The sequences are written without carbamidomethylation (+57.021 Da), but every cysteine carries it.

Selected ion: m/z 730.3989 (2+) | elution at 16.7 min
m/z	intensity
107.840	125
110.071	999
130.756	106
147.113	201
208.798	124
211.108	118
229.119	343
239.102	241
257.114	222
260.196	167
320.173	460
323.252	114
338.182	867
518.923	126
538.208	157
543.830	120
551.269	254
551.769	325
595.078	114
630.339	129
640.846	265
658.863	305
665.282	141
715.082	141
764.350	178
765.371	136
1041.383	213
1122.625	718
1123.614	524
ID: SLHPDDSHIVVLK (confident, 99%)
Modified residues: none; Molecular formula: C65H106N18O20; Mass error: +0.1 ppm; Matched intensity: 54%; Backbone bonds with an ion: 6 of 12; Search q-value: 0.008; Observed mass: 1458.783 Da; Residues the ladder does not order: S1-L2, P4-D6, S7-V10
Peak assignments: Imm-H at 110.07, y1 at 147.11, y2 at 260.20, b3-18 at 320.17, b3 at 338.18, b10^2 at 551.27, b10^2 13C at 551.77, y11^2 at 630.34, b6 at 665.28, y10 at 1122.63

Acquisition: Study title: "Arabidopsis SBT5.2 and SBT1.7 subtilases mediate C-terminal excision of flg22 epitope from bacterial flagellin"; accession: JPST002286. The study sought Arabidopsis apoplastic proteases that cleave bacterial flagellin at the C-terminus of the flg22 epitope. Proteins secreted into submerged culture medium were separated by native two-dimensional electrophoresis, active gel pieces were found with a fluorescence-quenching substrate and identified by in-gel digestion proteomics. Flagellin digests made with medium from wild-type and subtilase mutant plants were compared, and the leaf apoplast proteome was compared with the submerged culture medium proteome. Apoplastic fluid or o-chlorophenol-extracted culture medium proteins (or gel pieces) reduced with TCEP, alkylated, Lys-C/trypsin digested, C18 desalted; flagellin digests extracted without trypsin. Nano-LC C18, Q Exactive DDA, HCD top10. The sample: organism: Arabidopsis thaliana; strain: Columbia; material: native 2D gel piece of submerged culture medium; genotype: wild type; medium: B5 liquid medium with 1% sucrose; extract: in-gel Lys-C/trypsin digest; in-gel activity: negative control spot. The protein sample was treated with trypsin for digestion. Recorded with HCD fragmentation (instrument: Q Exactive).